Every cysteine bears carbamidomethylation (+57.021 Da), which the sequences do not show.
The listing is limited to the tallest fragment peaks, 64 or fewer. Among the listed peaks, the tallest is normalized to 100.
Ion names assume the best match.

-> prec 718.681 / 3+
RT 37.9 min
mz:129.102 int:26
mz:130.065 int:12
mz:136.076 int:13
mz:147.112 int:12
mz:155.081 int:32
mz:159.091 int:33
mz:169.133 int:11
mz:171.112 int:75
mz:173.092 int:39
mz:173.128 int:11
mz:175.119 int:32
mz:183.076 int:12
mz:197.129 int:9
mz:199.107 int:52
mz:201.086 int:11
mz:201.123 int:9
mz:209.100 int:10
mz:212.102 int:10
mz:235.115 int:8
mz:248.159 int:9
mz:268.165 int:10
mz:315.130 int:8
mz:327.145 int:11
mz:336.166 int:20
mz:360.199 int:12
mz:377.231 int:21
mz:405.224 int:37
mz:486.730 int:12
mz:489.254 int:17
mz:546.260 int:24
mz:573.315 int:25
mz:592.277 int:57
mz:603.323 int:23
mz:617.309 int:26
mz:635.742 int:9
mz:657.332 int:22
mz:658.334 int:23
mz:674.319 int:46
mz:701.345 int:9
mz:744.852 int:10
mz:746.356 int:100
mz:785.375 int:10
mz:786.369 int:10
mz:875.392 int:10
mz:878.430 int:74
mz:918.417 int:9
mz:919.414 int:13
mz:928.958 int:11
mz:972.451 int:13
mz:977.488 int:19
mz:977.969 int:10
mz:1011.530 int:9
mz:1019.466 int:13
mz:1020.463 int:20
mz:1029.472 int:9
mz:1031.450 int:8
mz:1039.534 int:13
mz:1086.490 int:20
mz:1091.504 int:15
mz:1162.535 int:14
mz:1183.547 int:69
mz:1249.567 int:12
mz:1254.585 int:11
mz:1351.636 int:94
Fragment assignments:
- 175.12: y1 +R
- 489.25: y3 +WQ
- 617.31: y4 +Q
- 746.36: y5 +E
- 875.39: y6 +E
- 972.45: y7 +P
- 486.73: y7²⁺
- 1029.47: y8 +G
- 1086.49: y9 +G
- 1183.55: y10 +P
- 592.28: y10²⁺
- 1254.59: y11 +A
- 1351.64: y12 +P
- 744.85: y13²⁺ +H
- 878.43: y16²⁺ +PVA
- 928.96: y17²⁺ +T
- 977.49: y18²⁺ +P
- 201.09: b2 +EA
- 183.08: b2-H2O
- 173.09: a2
- 155.08: internal PG
- 169.13: internal PV-CO
- 171.11: internal VA
- 197.13: internal PV
- 199.11: internal PT
- 212.10: internal PGG
- 268.17: internal PVA
- 405.22: internal PVAH
- 573.32: internal PVAHPA
- 603.32: internal PTPVAH
- 159.09: immonium W
Best match: EAPTPVAHPAPGGPEEQWQR (0.99)
Molecular formula: C95H140N28O30
Calculated monoisotopic mass: 2153.0290 Da
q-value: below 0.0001
Organism: Mus musculus
Measured neutral mass: 2153.021 Da

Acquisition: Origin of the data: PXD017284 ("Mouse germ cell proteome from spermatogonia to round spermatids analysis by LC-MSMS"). Taxon: Mus musculus. Recorded for this sample: material: male germ cells; time: round spermatids; fraction: fraction 1. The proteins underwent trypsin digestion. Fragmentation was carried out by HCD, with Q Exactive HF as the instrument.